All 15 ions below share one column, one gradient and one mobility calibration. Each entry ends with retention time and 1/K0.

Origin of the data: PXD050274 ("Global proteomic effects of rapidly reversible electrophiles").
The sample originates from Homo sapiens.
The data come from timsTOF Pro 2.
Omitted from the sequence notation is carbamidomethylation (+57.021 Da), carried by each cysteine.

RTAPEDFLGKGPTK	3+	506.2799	22.6	0.827
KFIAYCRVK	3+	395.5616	18.7	0.730
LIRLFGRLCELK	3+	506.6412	33.0	0.831
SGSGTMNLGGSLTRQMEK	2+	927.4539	27.6	1.152
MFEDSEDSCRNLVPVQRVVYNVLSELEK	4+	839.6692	53.1	0.887
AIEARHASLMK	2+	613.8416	16.6	0.918
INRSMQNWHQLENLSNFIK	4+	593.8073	37.0	0.865
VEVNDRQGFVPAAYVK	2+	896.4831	29.2	1.114
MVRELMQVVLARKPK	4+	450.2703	31.4	0.752
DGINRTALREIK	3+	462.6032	21.7	0.793
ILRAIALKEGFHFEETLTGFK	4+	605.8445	37.6	0.959
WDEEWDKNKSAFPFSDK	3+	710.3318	33.0	0.937
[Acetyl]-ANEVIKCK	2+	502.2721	21.2	0.850
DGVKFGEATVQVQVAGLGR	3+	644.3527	31.3	0.950
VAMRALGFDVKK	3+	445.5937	25.7	0.767